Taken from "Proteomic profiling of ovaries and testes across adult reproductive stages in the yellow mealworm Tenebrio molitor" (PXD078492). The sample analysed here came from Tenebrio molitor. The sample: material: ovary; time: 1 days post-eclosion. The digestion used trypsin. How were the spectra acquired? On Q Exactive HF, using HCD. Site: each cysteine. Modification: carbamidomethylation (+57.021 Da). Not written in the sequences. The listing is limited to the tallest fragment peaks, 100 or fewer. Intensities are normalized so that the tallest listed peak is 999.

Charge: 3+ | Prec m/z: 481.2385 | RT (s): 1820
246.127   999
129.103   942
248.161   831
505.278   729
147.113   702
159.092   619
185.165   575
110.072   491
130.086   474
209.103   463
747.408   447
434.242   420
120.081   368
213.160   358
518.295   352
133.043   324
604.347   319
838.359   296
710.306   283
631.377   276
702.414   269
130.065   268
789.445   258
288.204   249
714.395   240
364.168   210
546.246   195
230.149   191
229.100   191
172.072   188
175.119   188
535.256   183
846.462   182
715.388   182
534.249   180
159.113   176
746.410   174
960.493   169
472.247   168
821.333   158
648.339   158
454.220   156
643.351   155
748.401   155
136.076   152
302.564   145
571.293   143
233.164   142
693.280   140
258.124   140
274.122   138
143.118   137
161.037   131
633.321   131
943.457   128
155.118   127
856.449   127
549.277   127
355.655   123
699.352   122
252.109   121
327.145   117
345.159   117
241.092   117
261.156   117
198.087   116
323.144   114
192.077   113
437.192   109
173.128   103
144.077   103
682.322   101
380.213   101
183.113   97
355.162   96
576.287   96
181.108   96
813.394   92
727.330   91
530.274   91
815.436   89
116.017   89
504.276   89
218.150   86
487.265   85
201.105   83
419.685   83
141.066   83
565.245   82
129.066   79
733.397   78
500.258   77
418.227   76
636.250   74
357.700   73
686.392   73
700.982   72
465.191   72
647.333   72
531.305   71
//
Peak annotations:
147.11	y1 +K
248.16	y2 +T
434.24	y3 +W
505.28	y4 +A
604.35	y5 +V
960.49	y9
549.28	y10²⁺ +H
274.12	b2 +CL
345.16	b3 +A
327.15	b6²⁺ +HNG
710.31	b7 +G
355.66	b7²⁺
838.36	b8 +Q
419.69	b8²⁺
129.10	y1-H2O
130.09	y1-NH3
230.15	y2-H2O
487.27	y4-H2O
714.40	y6-H2O
715.39	y6-NH3
357.70	y6-H2O²⁺
943.46	y9-NH3
576.29	y11-NH3²⁺
636.25	b6-NH3
693.28	b7-NH3
821.33	b8-NH3
133.04	a1
246.13	a2
144.08	internal NG-CO
172.07	internal NG
181.11	internal AH-CO
209.10	internal AH
252.11	internal HN
258.12	internal AW
323.14	internal AHN
110.07	Imm-H
159.09	Imm-W
Suggested sequence: CLAHNGGQVAWTK [very strong, 99%]
PTMs: only the fixed ones; Chemical formula: C62H96N20O18S; Monoisotopic mass: 1440.6932 Da; Mass error: +0.3 ppm; Share of listed intensity explained: 52%; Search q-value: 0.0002; Order taken from the database: C1-L2, N5-G6